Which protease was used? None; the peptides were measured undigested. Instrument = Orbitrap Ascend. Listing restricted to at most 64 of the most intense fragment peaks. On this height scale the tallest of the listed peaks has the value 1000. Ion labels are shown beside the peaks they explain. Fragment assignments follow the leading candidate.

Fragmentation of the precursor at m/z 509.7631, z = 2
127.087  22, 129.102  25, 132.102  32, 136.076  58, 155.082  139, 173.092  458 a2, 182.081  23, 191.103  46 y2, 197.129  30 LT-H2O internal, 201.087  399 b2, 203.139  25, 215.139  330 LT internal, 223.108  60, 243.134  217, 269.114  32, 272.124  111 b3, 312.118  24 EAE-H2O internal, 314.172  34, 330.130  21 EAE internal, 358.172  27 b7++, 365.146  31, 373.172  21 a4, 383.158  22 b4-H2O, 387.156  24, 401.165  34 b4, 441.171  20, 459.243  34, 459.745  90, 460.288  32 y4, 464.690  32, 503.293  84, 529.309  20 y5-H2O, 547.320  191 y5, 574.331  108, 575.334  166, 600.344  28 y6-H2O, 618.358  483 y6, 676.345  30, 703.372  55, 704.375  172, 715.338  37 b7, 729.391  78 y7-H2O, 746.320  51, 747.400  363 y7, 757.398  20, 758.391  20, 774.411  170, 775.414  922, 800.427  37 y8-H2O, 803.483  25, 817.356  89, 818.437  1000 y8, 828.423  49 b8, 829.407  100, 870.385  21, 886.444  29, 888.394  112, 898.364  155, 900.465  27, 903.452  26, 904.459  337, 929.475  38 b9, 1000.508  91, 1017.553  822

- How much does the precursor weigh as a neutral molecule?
  1017.512 Da, obtained as 2 × (m/z − 1.00728).

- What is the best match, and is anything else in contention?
  AEAEASRLTA [99%]

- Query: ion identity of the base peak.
  The peak at m/z 818.437 is the ion y8, which here means the last 8 residues (AEASRLTA), charge 1+.

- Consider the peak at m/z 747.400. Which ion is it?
  The peak at m/z 747.400 belongs to y7, i.e. the last 7 residues (EASRLTA), charge 1+.

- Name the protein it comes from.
  Apolipoprotein L3 (APOL3, O95236), residues 248 to 257.